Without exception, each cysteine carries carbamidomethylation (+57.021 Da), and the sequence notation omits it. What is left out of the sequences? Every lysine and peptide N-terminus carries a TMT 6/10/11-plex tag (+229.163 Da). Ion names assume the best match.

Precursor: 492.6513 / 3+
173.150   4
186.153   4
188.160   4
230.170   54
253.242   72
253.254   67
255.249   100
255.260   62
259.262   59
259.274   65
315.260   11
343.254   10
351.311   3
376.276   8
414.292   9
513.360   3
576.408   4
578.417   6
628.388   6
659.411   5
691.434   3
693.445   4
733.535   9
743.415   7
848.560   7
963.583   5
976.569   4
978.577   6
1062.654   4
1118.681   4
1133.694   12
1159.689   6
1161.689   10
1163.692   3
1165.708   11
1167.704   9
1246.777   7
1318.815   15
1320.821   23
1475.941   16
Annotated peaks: 376.276 = y1 | 733.535 = y2 | 848.560 = y3 | 963.583 = y4 | 1062.654 = y5 | 1133.694 = y6 | 343.254 = b1 | 414.292 = b2 | 513.360 = b3 | 628.388 = b4 | 743.415 = b5 | 315.260 = a1 | 1475.941 = p | 230.170 = tag ion
Possible peptides:
#1 IAVDDKK (confidence 90%)
PTMs: only the fixed ones | Chemical formula: C58[13C]12H121N12[15N]3O18 | Calculated mass: 1474.9328 Da | Mass error: -0.5 ppm | Share of listed intensity explained: 22% | Precursor neutral mass: 1474.932 Da

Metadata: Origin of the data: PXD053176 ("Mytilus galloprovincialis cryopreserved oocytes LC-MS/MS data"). Sample from Mytilus galloprovincialis. The sample: material: oocytes; multiplexed conditions: seawater control, DMSO 1.5 M, ethylene glycol 1.5 M, each cryoprotectant with flash freezing or monitored slow freezing; fraction: 5. Enzymatic digestion was performed using trypsin. Instrument for these spectra: LTQ Orbitrap Elite.